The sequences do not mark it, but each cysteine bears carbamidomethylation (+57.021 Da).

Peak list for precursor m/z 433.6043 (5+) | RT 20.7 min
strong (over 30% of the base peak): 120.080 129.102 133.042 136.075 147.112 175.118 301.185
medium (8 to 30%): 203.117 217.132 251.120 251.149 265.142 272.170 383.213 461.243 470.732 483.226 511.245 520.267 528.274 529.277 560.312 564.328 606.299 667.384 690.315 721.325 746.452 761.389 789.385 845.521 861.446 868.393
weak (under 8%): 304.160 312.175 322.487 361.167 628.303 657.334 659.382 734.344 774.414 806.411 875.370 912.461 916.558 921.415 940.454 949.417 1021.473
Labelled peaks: {"y1": 147.11, "y5": 606.30, "y6": 721.33, "y6++": 361.17, "y7": 868.39, "y8++": 483.23, "y8+++": 322.49, "b2": 251.15, "b8": 940.45, "b8++": 470.73, "b9++": 520.27, "y1-H2O": 129.10, "a8": 912.46, "immonium F": 120.08, "immonium C(cam)": 133.04, "immonium Y": 136.08}
Proposed peptide: IHTGDRPYVCPFDGCNKK
Match confidence: 90%
Modified residues: only the fixed ones | Formula: C93H142N28O28S2 | Precursor mass error: -6.4 ppm | Explained intensity: 53% | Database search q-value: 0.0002 | Measured neutral mass: 2162.985 Da

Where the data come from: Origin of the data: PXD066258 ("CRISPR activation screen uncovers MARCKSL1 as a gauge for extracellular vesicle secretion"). The biological source of the sample is Homo sapiens. The study asks how cells balance plasma membrane budding and late endosome fusion in extracellular vesicle release, following up a CRISPRa screen that identified MARCKSL1 as a regulator of CD63 surface display. These runs are gel bands from TurboID proximity biotinylation pull-downs used to find MARCKSL1 interaction partners in human cells. Digestion of the proteins employed trypsin. Fragmentation type: HCD.